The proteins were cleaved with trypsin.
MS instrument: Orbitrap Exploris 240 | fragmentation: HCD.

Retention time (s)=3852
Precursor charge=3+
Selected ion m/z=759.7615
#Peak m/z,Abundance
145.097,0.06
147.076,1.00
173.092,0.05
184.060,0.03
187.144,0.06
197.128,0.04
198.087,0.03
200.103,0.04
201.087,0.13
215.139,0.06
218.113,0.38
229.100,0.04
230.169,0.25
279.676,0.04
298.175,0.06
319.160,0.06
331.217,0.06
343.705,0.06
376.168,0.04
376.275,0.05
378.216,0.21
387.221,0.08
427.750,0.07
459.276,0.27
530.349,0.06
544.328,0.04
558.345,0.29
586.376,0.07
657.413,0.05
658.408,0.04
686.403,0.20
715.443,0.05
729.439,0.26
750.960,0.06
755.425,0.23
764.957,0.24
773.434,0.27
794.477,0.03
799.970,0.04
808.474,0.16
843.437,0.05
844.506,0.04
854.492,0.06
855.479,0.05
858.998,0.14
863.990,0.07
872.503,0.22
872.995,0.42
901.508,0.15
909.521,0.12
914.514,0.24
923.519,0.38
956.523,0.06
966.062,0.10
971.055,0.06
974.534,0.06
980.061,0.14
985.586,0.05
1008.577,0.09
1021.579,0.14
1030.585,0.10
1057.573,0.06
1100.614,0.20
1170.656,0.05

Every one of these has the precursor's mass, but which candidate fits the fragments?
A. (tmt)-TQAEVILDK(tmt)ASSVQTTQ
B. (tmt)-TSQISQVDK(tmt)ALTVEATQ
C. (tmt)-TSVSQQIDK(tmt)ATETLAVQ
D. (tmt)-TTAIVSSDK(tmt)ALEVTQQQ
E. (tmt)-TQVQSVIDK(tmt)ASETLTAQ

(E)

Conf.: high
Matched peaks:
| m/z | ion |
|---|---|
| 145.097 | int TA-28 |
| 147.076 | y1 |
| 173.092 | int TA |
| 187.144 | int TL-28 |
| 197.128 | int TL-18 |
| 200.103 | y2-18 |
| 201.087 | y2-17 |
| 215.139 | int TL |
| 218.113 | y2 |
| 230.169 | whole tag |
| 319.160 | y3 |
| 331.217 | b1 |
| 387.221 | int TLTA |
| 459.276 | b2 |
| 530.349 | a3 |
| 544.328 | int DK(tmt)A |
| 558.345 | b3 |
| 586.376 | int IDK(tmt) |
| 657.413 | int IDK(tmt)A |
| 658.408 | a4 |
| 686.403 | b4 |
| 729.439 | b9^2 |
| 755.425 | b5-18 |
| 764.957 | b10^2 |
| 773.434 | b5 |
| 808.474 | b11^2 |
| 844.506 | a6 |
| 854.492 | b6-18 |
| 855.479 | b6-17 |
| 863.990 | b12-18^2 |
| 872.503 | b6 |
| 872.995 | b12^2 |
| 914.514 | b13-18^2 |
| 923.519 | b13^2 |
| 971.055 | b14-18^2 |
| 980.061 | b14^2 |
| 985.586 | b7 |
| 1021.579 | b15-18^2 |
| 1030.585 | b15^2 |
| 1100.614 | b8 |